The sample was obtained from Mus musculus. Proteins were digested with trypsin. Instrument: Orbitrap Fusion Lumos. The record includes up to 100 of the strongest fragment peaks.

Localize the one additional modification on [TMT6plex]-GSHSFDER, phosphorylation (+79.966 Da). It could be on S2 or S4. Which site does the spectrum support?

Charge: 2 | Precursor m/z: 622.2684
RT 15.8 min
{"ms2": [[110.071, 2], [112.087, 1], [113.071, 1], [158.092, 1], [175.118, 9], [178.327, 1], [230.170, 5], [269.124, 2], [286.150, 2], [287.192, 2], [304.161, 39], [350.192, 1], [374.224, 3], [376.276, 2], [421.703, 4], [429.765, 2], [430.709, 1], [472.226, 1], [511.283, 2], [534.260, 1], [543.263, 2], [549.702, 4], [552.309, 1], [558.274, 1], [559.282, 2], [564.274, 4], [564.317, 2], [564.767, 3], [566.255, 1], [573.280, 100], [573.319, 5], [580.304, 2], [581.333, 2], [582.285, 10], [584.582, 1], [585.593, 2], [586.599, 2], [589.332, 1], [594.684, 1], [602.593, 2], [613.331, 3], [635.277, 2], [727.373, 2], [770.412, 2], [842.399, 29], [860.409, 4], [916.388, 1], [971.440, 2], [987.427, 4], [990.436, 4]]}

On the basis of b2 at 374.224 and b3 at 511.283, the site that fits is S4, not S2. S4 is the modified position, so the peptide reads [TMT6plex]-GSHS[Phospho]FDER.

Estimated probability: 0.99
Explained peaks:
175.118	y1
304.161	y2
566.255	y4
287.192	b1
374.224	b2
511.283	b3
158.092	y1-NH3
286.150	y2-H2O
635.277	y5-H3PO4
580.304	b4-H3PO4
727.373	b5-H3PO4
842.399	b6-H3PO4
421.703	b6-H3PO4²⁺
971.440	b7-H3PO4
573.280	precursor-H3PO4²⁺
110.071	imm(H)
112.087	imm(R-NH3)
230.170	cleaved tag